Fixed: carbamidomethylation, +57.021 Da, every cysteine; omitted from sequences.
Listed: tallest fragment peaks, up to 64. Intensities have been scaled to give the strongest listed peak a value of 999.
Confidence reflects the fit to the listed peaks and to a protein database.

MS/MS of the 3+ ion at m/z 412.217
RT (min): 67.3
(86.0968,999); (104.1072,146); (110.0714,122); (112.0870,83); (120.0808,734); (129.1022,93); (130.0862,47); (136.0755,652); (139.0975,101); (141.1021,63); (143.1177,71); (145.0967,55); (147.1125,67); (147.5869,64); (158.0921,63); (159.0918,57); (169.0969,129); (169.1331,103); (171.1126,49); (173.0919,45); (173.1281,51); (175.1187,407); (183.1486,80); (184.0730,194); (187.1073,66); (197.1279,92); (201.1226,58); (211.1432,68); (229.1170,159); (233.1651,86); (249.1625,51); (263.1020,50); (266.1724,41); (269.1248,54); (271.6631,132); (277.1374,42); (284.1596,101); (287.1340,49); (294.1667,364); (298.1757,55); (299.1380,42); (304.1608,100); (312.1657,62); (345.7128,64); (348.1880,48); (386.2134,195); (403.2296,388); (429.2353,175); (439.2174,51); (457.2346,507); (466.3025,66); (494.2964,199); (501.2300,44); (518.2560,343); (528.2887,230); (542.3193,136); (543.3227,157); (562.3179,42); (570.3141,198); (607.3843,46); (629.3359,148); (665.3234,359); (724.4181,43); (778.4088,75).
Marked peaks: 175.1187 is y1+ +R, 304.1608 is y2+ +Q[Deamidated], 403.2296 is y3+ +V, 518.2560 is y4+ +D, 665.3234 is y5+ +F, 778.4088 is y6+ +L, 294.1667 is b2+ +RH, 147.5869 is b2++, 457.2346 is b3+ +Y, 229.1170 is b3++, 570.3141 is b4+ +L, 158.0921 is y1-NH3+, 287.1340 is y2-NH3+, 501.2300 is y4-NH3+, 277.1374 is b2-NH3+, 439.2174 is b3-H2O+, 266.1724 is a2+, 429.2353 is a3+, 542.3193 is a4+, 263.1020 is int. FD, 86.0968 is immonium L/I, 110.0714 is immonium H, 112.0870 is immonium R-NH3, 120.0808 is immonium F, 136.0755 is immonium Y
Best match: RHYLFDVQ[Deamidated]R
Confidence in the match: confident, 99%
Molecular formula: C56H83N17O15; Calculated mass: 1233.6255 Da; Matched intensity: 64%; Backbone bonds with an ion: 7 of 8; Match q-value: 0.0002; From protein: ATP synthase peripheral stalk subunit b, mitochondrial (Atp5pb, Q9CQQ7); Order not shown by the fragments: R1-H2

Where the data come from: Sampled organism(s): Mus musculus. Experimental condition: genotype: wild type. The protease here was trypsin. Setup: Q Exactive Plus, HCD.